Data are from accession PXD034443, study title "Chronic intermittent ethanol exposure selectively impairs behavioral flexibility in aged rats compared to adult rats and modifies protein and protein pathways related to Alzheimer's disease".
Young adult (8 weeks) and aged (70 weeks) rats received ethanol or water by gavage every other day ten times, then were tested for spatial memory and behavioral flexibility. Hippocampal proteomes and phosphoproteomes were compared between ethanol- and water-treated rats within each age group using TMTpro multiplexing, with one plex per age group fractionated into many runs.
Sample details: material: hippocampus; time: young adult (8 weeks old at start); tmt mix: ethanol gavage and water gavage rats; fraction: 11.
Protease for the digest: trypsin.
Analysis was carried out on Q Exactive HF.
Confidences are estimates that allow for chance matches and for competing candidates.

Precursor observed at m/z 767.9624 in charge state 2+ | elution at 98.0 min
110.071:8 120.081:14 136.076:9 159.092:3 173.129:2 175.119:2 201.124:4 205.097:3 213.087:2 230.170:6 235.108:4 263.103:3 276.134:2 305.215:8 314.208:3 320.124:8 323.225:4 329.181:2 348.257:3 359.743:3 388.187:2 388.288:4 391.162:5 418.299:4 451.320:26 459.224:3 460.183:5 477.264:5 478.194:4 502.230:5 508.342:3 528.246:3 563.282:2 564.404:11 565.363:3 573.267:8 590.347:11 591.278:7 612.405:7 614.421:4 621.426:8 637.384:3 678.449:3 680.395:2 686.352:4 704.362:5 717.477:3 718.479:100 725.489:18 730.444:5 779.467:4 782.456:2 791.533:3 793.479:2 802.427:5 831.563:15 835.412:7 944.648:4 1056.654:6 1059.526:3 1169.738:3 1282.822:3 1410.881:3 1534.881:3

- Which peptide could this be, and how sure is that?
  DFGASLLLPGLK(tmtpro) [99%]

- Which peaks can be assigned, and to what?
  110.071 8 n/a
120.081 14 F immonium
136.076 9 n/a
159.092 3 n/a
173.129 2 int. SL-CO
175.119 2 n/a
201.124 4 int. SL
205.097 3 int. FG
213.087 2 n/a
230.170 6 n/a
235.108 4 a2
263.103 3 b2
276.134 2 int. FGA
305.215 8 whole tag
314.208 3 int. SLL
320.124 8 b3
323.225 4 n/a
329.181 2 int. GASL
348.257 3 n/a
359.743 3 n/a
388.187 2 n/a
388.288 4 n/a
391.162 5 b4
418.299 4 n/a
451.320 26 y1
459.224 3 n/a
460.183 5 b5-H2O
477.264 5 n/a
478.194 4 b5
502.230 5 n/a
508.342 3 n/a
528.246 3 n/a
563.282 2 a6
564.404 11 y2
565.363 3 n/a
573.267 8 b6-H2O
590.347 11 n/a
591.278 7 b6
612.405 7 n/a
614.421 4 n/a
621.426 8 y3
637.384 3 n/a
678.449 3 n/a
680.395 2 n/a
686.352 4 b7-H2O
704.362 5 b7
717.477 3 n/a
718.479 100 y4
725.489 18 n/a
730.444 5 n/a
779.467 4 n/a
782.456 2 n/a
791.533 3 n/a
793.479 2 n/a
802.427 5 n/a
831.563 15 y5
835.412 7 n/a
944.648 4 y6
1056.654 6 n/a
1059.526 3 n/a
1169.738 3 n/a
1282.822 3 n/a
1410.881 3 n/a
1534.881 3 n/a

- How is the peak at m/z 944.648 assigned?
  Peak at m/z 944.648, assigned y6: the last 6 residues (LLPGLK), charge 1+.

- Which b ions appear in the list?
  b2, b3, b4, b5, b6 and b7.

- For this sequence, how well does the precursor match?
  Theoretical m/z = 767.9618, thus error = +0.7 ppm.